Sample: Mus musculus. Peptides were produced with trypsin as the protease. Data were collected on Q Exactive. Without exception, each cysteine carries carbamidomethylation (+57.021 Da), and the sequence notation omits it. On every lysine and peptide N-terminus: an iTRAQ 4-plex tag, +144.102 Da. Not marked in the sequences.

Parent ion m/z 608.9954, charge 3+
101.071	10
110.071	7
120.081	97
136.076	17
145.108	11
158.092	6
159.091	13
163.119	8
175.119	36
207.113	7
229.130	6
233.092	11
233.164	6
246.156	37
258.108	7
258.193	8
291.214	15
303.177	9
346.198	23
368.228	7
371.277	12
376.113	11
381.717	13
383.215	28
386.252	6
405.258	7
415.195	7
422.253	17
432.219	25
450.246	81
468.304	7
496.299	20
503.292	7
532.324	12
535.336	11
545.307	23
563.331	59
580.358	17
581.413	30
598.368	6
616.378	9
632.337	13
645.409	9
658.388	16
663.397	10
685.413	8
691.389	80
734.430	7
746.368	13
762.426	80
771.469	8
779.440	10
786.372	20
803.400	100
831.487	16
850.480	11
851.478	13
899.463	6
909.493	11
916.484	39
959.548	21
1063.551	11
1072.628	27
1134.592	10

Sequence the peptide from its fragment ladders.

The precursor has m/z 608.9954 and charge 3+, which gives a neutral mass of 1823.964 Da.

y ions read from the C-terminal end; the starting point is water plus a proton (19.018):
y1 175.119: +156.101 = R
y2 246.156: +71.037 = A
y 432.219: +186.063 = a gap that may be W, or A + D, or E + G (this step gives no order)
y 545.307: +113.088 = L/I
y 632.337: +87.030 = S
y 803.400: +171.063 = a gap that may be G + N (this step gives no order)
y 916.484: +113.084 = L/I
y 1063.551: +147.067 = F
y 1134.592: +71.041 = A
From the final y ion to the full peptide (MH+): 690.38 = a gap (residues unknown)

b ladder as read from the N-terminus, with a proton (1.007) as the base:
b2 303.177: +302.170 = a gap that may be A + S, or G + T, after taking off the terminal +144.10 (this step gives no order)
b3 450.246: +147.069 = F
b4 563.331: +113.085 = L/I
b5 691.389: +128.058 = Q
b6 762.426: +71.037 = A
b7 909.493: +147.067 = F

Putting the steps together: [302.170 Da]FLQAFL[171.063 Da]SL[186.063 Da]AR. This is not a full sequence. Leu and Ile weigh the same, so both are written L.

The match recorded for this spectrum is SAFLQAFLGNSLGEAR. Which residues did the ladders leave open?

Gap 302.170 -> (+144.10)-SA (302.171)
Gap 171.063 -> GN (171.064)
Gap 186.063 -> GE (186.064)
Whole peptide: calculated 1823.965 Da, measured 1823.964.

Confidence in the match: 0.99
Annotated peaks: 803.40 -> y(8) | 120.08 -> imm(F) | 450.25 -> b(3) | 691.39 -> b(5) | 762.43 -> b(6) | 563.33 -> b(4) | 916.48 -> y(9) | 246.16 -> y(2) | 175.12 -> y(1) | 432.22 -> y(4) | 545.31 -> y(5) | 786.37 -> y(8)-NH3 | 422.25 -> a(3) | 632.34 -> y(6) | 535.34 -> a(4) | 1063.55 -> y(10) | 145.11 -> whole tag | 909.49 -> b(7) | 1134.59 -> y(11) | 663.40 -> a(5) | 101.07 -> imm(Q) | 303.18 -> b(2) | 415.20 -> y(4)-NH3 | 734.43 -> a(6) | 258.11 -> GEA internal | 158.09 -> y(1)-NH3 | 899.46 -> y(9)-NH3 | 229.13 -> y(2)-NH3